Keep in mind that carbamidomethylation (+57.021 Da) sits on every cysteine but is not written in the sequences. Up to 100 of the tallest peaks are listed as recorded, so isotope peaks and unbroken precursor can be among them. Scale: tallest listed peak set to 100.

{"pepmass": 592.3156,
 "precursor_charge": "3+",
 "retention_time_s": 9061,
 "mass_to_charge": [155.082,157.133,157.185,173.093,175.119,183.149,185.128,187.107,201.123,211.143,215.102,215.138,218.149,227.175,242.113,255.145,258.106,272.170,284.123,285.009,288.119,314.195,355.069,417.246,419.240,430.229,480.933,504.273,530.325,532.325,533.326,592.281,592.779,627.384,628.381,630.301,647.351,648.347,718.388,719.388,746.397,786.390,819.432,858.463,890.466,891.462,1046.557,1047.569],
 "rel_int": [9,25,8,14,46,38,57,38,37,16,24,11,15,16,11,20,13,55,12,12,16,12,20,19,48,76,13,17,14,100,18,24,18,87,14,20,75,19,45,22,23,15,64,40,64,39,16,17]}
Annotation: 175.119 y1; 272.170 y2; 419.240 y3; 532.325 y4; 647.351 y5; 718.388 y6; 819.432 y7; 890.466 y8; 1046.557 y10; 185.128 b2; 630.301 b7; 786.390 b9; 255.145 y2-NH3; 157.133 a2; 155.082 internal-TA-H2O; 173.093 internal-TA; 187.107 internal-DV-CO; 215.102 internal-DV; 288.119 internal-TAD; 533.326 y4 isotope; 719.388 y6 isotope; 891.462 y8 isotope; 1047.569 y10 isotope
Assignment: LAASTADVGVATADLFPR
Conf.: 0.99
Other contenders: none in contention
PTMs: none
Formula: C78H127N21O26
Error: -0.6 ppm
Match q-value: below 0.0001

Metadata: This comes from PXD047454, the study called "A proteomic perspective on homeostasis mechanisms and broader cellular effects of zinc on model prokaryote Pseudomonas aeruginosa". The sample is from Pseudomonas aeruginosa PAO1. Sample conditions: material: cells; medium: M9 minimal medium; time: 16 h (mid-log phase). Proteolysis was carried out with trypsin. The instrument was Q Exactive.